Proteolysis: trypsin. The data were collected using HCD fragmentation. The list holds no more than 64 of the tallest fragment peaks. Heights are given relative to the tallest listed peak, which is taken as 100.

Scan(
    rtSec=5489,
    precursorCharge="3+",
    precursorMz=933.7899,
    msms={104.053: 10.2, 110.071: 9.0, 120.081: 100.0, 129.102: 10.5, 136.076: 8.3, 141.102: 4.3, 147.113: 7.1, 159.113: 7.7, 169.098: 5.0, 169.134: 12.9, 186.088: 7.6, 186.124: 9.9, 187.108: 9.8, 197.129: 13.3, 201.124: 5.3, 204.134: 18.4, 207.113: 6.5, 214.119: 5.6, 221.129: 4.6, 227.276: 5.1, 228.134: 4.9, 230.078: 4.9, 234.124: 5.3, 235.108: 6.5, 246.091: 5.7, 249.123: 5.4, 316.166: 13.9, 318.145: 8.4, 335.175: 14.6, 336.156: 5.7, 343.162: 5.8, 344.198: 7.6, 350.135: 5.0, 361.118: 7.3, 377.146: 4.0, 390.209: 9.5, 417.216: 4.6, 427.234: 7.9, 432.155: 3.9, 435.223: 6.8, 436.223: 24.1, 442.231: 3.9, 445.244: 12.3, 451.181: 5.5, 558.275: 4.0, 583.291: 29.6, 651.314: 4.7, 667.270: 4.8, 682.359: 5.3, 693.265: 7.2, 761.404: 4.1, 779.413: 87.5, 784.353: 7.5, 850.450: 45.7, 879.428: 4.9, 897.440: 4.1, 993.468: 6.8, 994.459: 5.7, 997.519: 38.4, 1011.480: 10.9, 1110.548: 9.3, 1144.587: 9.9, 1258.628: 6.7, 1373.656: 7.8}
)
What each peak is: y1 147.113; y2 204.134; y3 335.175; y4 436.223; y5 583.291; y6 682.359; y7 779.413; y7^2+ 390.209; y8 850.450; y9 997.519; y10 1144.587; y11 1258.628; y12 1373.656; b2 187.108; b4 435.223; b7 784.353; b8 897.440; b9 1011.480; b10 1110.548; y1-18 129.102; y2-18 186.124; y3-17 318.145; y7-18 761.404; b2-18 169.098; b3-18 316.166; b4-18 417.216; b6-18 651.314; b8-18 879.428; b9-18 993.468; b9-17 994.459; a2 159.113; int. PV-28 169.134; int. AN 186.088; int. PV 197.129; int. SF-28 207.113; int. NV 214.119; int. FT-28 221.129; int. LN 228.134; int. DN 230.078; int. SF 235.108; int. NM 246.091; int. FT 249.123; int. SFT 336.156; int. DLN 343.162; int. PVF 344.198; int. SFD 350.135; int. NMD 361.118; int. DNF 377.146; int. ANMD 432.155; int. DLNV 442.231; int. PVFT 445.244; int. TSFD 451.181; imm. M 104.053; imm. F 120.081
Best hit: VSFTSFDLNVANMDNFFAPVFTMGK, strong, 90%
Modifications: none
Calculated monoisotopic mass: 2798.3084 Da
Precursor error: +14.1 ppm
Intensity explained: 92%
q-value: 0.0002
Precursor neutral mass: 2798.348 Da
Peptide ends: one end was not made by the enzyme